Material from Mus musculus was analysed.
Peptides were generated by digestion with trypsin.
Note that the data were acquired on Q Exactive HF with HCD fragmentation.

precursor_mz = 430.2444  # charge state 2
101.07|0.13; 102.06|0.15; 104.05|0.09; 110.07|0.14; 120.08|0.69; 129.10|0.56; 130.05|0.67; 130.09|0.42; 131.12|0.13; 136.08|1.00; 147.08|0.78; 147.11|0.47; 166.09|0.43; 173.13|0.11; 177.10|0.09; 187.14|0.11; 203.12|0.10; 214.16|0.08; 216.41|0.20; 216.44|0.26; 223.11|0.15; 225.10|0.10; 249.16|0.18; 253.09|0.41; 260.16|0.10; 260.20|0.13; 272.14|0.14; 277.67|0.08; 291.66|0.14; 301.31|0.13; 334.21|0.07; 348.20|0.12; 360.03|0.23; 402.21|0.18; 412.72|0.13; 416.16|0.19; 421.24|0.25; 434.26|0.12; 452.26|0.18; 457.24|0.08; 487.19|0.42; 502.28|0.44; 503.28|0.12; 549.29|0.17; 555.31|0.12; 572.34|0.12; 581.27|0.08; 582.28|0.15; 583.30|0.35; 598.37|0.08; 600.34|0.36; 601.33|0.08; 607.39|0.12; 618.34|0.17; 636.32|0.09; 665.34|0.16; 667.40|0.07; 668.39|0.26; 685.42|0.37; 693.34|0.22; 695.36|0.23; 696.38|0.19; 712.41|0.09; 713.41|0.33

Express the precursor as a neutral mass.
The neutral mass is 858.474 Da, from (m/z − 1.00728) × 2.

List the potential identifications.
- QIRAMLQ: 90%

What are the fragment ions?
101.07: a1, 104.05: imm(M), 130.05: y1-NH3, 147.08: y1, 214.16: a2, 260.16: y2, 291.66: b5-H2O 2+, 421.24: parent-H2O 2+, 452.26: b4-NH3, 583.30: b5-NH3, 600.34: b5, 618.34: y5, 685.42: a6, 696.38: b6-NH3, 713.41: b6

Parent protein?
CYFIP-related Rac1 interactor A (Cyria, Q8BHZ0), residues 317 to 323.

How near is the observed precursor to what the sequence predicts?
The calculated m/z equals 430.2446; accordingly, the error equals -0.4 ppm.

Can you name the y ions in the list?
y1, y2 and y5.

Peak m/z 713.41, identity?
The annotation at m/z 713.41 is b6, which stands for the first 6 residues (QIRAML), charge 1+.